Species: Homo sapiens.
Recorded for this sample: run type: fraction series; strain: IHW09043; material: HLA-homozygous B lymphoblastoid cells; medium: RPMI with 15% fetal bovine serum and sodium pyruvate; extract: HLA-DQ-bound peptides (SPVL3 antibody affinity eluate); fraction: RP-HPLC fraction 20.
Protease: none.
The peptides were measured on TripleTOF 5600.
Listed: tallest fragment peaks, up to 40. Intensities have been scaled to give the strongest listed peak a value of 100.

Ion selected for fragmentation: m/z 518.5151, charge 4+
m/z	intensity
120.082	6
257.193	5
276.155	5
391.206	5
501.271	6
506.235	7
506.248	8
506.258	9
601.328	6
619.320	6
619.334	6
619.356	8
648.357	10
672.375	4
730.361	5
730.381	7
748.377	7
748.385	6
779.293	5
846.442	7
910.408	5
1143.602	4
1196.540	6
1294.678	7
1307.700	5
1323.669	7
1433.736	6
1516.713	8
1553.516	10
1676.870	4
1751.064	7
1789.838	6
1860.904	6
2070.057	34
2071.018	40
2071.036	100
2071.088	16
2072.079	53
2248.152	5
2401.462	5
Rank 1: FSREKM[+15.9949]DLTAKELTEEK
Est. probability: 90%
Lower-ranked matches: none found
Elemental formula: C88H147N23O32S; Monoisotopic mass: 2070.0303 Da; Precursor error: +0.5 ppm; Protein match: Malate dehydrogenase, cytoplasmic (MDH1, P40925); Location: 308-324; Protein's organism: Homo sapiens; Observed mass: 2070.031 Da; Residues the ladder does not order: F1-R3, E4-K5, M6-D7, L8-K11, T14-E15, E16-K17
Matched peaks: 276.155 = y2, 506.248 = y4, 619.334 = y5, 748.377 = y6, 391.206 = b3, 648.357 = b5, 910.408 = b7, 1323.669 = b11, 601.328 = y5-H2O, 730.361 = y6-H2O, 2071.036 = precursor, 120.082 = imm F